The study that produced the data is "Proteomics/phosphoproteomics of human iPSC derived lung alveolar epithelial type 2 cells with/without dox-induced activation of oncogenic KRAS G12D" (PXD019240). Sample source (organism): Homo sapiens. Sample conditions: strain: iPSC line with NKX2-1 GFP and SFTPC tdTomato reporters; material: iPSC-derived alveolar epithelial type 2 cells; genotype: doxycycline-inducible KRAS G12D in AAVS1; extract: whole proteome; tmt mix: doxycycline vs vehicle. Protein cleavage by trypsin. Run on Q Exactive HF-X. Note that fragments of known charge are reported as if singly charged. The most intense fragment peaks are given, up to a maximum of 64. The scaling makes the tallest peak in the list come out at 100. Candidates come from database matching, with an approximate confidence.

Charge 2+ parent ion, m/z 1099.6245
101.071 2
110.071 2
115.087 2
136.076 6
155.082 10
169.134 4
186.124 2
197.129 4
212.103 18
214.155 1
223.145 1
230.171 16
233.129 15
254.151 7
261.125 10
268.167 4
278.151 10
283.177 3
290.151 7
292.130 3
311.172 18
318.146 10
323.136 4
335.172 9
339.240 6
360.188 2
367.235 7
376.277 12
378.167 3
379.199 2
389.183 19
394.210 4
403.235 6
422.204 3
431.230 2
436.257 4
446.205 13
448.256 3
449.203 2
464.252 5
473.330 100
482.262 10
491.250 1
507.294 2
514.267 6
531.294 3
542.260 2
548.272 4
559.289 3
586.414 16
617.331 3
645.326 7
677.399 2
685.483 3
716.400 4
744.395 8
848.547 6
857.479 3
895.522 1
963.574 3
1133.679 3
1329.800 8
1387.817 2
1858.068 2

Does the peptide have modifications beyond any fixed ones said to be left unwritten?
Yes. Modification entry: a TMT 6/10/11-plex tag on K18.

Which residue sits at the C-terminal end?
Lysine, written K.

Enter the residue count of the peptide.
Its length is 18 residues.

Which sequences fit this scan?
- IGPYQPNVPVGIDYVIPK[TMT6plex]	0.99

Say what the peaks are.
101.071 is Imm-Q | 136.076 is Imm-Y | 230.171 is cleaved tag | 254.151 is int(PVG) | 268.167 is b3 | 311.172 is int(PNV) | 318.146 is int(GPY) | 367.235 is int(PVGI) | 376.277 is y1 | 378.167 is int(DYV) | 389.183 is int(PYQ) | 403.235 is a4 | 431.230 is b4 | 446.205 is int(GPYQ) | 449.203 is int(GIDY) | 473.330 is y2 | 482.262 is int(PVGID) | 491.250 is int(IDYV) | 507.294 is int(PNVPV) | 531.294 is a5 | 542.260 is b5-17 | 559.289 is b5 | 586.414 is y3 | 645.326 is int(PVGIDY) | 685.483 is y4 | 848.547 is y5 | 963.574 is y6 | 1133.679 is y8 | 1329.800 is y10

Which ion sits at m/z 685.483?
Peak m/z 685.483 -> y4: the last 4 residues (VIPK), charge 1+.